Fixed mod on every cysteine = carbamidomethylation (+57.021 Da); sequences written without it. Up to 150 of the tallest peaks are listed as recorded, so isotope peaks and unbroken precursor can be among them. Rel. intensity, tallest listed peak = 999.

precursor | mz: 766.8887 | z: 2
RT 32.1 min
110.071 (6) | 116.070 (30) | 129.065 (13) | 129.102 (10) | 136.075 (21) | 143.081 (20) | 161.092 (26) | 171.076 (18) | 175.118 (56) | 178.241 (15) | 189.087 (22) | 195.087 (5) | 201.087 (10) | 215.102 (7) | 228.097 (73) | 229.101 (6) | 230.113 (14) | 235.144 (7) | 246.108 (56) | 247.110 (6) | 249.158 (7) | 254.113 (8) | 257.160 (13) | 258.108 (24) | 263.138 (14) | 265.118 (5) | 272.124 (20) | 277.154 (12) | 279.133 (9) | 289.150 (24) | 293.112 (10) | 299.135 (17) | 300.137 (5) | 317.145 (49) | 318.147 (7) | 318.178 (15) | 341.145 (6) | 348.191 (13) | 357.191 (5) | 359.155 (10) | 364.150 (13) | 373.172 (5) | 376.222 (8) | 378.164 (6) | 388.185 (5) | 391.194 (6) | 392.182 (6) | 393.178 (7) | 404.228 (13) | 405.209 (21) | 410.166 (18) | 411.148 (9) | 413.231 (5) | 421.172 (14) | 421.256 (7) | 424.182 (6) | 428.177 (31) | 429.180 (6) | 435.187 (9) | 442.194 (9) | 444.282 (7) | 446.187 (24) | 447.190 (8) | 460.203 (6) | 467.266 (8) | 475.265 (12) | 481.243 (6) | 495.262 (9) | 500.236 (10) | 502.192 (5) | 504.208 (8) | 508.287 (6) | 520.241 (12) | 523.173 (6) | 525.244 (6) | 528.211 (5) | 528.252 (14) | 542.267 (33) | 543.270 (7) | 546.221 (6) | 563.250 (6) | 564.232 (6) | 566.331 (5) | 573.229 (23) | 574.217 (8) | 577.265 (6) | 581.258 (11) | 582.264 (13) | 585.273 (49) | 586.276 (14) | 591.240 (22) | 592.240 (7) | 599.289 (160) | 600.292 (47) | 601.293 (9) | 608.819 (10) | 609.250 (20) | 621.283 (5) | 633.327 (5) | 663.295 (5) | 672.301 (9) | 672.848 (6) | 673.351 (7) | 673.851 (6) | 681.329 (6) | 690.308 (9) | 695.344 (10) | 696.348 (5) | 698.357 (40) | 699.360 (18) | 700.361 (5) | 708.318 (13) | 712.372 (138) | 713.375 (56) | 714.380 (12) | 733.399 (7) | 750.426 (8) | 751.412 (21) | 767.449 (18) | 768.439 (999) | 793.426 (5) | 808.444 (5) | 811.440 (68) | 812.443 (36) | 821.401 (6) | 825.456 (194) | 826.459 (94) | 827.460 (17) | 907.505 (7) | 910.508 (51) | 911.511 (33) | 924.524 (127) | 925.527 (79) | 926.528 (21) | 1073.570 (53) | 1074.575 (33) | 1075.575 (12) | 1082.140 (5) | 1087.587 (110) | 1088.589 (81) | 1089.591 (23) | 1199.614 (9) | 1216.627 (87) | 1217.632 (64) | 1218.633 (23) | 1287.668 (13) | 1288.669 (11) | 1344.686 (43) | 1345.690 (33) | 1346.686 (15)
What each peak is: 175.118 = y1+, 318.178 = y2+, 405.209 = y3+, 542.267 = y4+, 599.289 = y5+, 712.372 = y6+, 825.456 = y7+, 413.231 = y7++, 924.524 = y8+, 1087.587 = y9+, 1216.627 = y10+, 608.819 = y10++, 1287.668 = y11+, 1344.686 = y12+, 672.848 = y12++, 189.087 = b2+, 246.108 = b3+, 317.145 = b4+, 446.187 = b5+, 609.250 = b6+, 708.318 = b7+, 821.401 = b8+, 388.185 = y3-NH3+, 525.244 = y4-NH3+, 582.264 = y5-NH3+, 695.344 = y6-NH3+, 404.228 = y7-H2O++, 907.505 = y8-NH3+, 1199.614 = y10-NH3+, 171.076 = b2-H2O+, 228.097 = b3-H2O+, 299.135 = b4-H2O+, 428.177 = b5-H2O+, 591.240 = b6-H2O+, 690.308 = b7-H2O+, 161.092 = a2+, 289.150 = a4+, 581.258 = a6+, 129.065 = internal GA, 195.087 = internal GH, 201.087 = internal AE, 230.113 = internal TGA, 235.144 = internal YV-CO, 258.108 = internal GAE, 263.138 = internal YV, 265.118 = internal EY-CO, 293.112 = internal EY, 359.155 = internal TGAE, 364.150 = internal AEY, 376.222 = internal YVI, 392.182 = internal EYV, 421.172 = internal GAEY, 421.256 = internal ILGH, 110.071 = Imm-H, 136.075 = Imm-Y, 229.101 = b3-H2O+ isotope, 247.110 = b3+ isotope, 300.137 = b4-H2O+ isotope, 318.147 = b4+ isotope, 429.180 = b5-H2O+ isotope, 447.190 = b5+ isotope, 543.270 = y4+ isotope, 592.240 = b6-H2O+ isotope, 600.292 = y5+ isotope, 601.293 = y5+ 2nd isotope, 673.351 = y12++ isotope, 673.851 = y12++ 2nd isotope, 696.348 = y6-NH3+ isotope, 713.375 = y6+ isotope, 714.380 = y6+ 2nd isotope, 826.459 = y7+ isotope, 827.460 = y7+ 2nd isotope, 925.527 = y8+ isotope, 926.528 = y8+ 2nd isotope, 1088.589 = y9+ isotope, 1089.591 = y9+ 2nd isotope, 1217.632 = y10+ isotope, 1218.633 = y10+ 2nd isotope, 1288.669 = y11+ isotope, 1345.690 = y12+ isotope, 1346.686 = y12+ 2nd isotope
Candidates, best first:
1. STGAEYVILGHSE[+14.0157]R - highly likely, 90%
Elemental formula: C66H105N19O23; Calculated monoisotopic mass: 1531.7631 Da; Precursor error: -0.1 ppm; Intensity explained: 55%; Bonds covered: 12 of 13; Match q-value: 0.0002; Observed mass: 1531.763 Da; Order taken from the database: S1-T2

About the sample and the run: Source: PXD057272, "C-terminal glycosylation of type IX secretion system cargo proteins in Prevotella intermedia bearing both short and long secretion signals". Biological source: Prevotella intermedia ATCC 25611 = DSM 20706. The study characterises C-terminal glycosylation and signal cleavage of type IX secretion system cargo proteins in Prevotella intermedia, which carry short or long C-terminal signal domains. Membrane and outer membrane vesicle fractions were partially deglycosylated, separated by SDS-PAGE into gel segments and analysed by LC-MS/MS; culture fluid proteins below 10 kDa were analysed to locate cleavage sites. Sample details: strain: ATCC 25611; medium: brain-heart infusion and tryptic soy broth with hemin, vitamin K and cysteine; time: 24 h growth. Digestion: trypsin. Tandem mass spectra were obtained on Orbitrap Fusion Lumos.